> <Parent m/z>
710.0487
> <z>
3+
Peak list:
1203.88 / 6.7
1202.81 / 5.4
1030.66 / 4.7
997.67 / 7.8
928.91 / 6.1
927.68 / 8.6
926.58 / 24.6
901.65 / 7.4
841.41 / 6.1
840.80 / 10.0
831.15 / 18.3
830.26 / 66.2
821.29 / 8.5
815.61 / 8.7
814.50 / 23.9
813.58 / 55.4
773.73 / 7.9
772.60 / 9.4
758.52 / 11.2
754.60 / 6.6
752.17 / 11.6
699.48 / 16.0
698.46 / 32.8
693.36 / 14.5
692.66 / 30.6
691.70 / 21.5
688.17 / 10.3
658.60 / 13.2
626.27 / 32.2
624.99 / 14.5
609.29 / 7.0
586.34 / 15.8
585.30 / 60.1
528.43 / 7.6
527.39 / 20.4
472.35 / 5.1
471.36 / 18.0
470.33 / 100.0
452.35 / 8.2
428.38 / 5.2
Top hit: VKDALVQFETALDLDPTPR
Conf.: near certain
Close rivals: -
Mods: none
Elemental formula: C95H154N24O31
Theoretical neutral mass: 2127.1212 Da
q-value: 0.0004
Neutral mass: 2127.124 Da
Order taken from the database: V1-L5, P16-R19
Interpreted peaks: 470.33 y4; 585.30 y5; 698.46 y6; 813.58 y7; 926.58 y8; 997.67 y9; 688.17 y12 2+; 752.17 y13 2+; 527.39 b5; 754.60 b7; 901.65 b8; 1030.66 b9; 1202.81 b11; 658.60 b12 2+; 772.60 b14 2+; 830.26 b15 2+; 452.35 y4-H2O; 471.36 y4 iso1; 528.43 b5 iso1; 586.34 y5 iso1; 699.48 y6 iso1; 814.50 y7 iso1; 927.68 y8 iso1

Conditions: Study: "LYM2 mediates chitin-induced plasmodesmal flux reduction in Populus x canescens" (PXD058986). Organism(s): Populus tremula x Populus alba. Proteolysis: trypsin. Measured on LTQ Orbitrap Velos. Fragment masses are of low resolution, good to about 0.5 m/z.